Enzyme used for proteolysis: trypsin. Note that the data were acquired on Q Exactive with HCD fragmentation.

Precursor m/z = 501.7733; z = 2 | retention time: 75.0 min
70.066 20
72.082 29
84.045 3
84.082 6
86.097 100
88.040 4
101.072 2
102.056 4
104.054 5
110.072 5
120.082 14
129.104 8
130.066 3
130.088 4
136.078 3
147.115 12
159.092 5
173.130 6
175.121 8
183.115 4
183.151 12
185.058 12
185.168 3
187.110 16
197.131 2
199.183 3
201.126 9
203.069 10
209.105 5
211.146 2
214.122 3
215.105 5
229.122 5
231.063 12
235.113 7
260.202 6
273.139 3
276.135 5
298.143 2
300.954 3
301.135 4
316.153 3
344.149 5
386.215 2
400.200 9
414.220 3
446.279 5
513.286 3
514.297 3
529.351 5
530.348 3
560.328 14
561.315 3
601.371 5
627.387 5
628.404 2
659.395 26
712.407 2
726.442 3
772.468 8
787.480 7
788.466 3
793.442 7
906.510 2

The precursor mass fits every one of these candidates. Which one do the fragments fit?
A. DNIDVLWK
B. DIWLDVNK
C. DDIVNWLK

The answer is C, DDIVNWLK.

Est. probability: 0.99
Assigned peaks: 72.08 [V immonium]; 84.08 [K-NH3 immonium]; 86.10 [L/I immonium]; 88.04 [a1]; 129.10 [y1-H2O]; 130.09 [y1-NH3]; 147.12 [y1]; 159.09 [W immonium]; 201.13 [int. DI-CO]; 203.07 [a2]; 214.12 [int. VN]; 229.12 [int. DI]; 231.06 [b2]; 260.20 [y2]; 273.14 [int. NW-CO]; 301.14 [int. NW]; 316.15 [a3]; 344.15 [b3]; 400.20 [int. VNW]; 414.22 [int. NWL]; 446.28 [y3]; 513.29 [int. IVNW]; 560.33 [y4]; 659.40 [y5]; 772.47 [y6]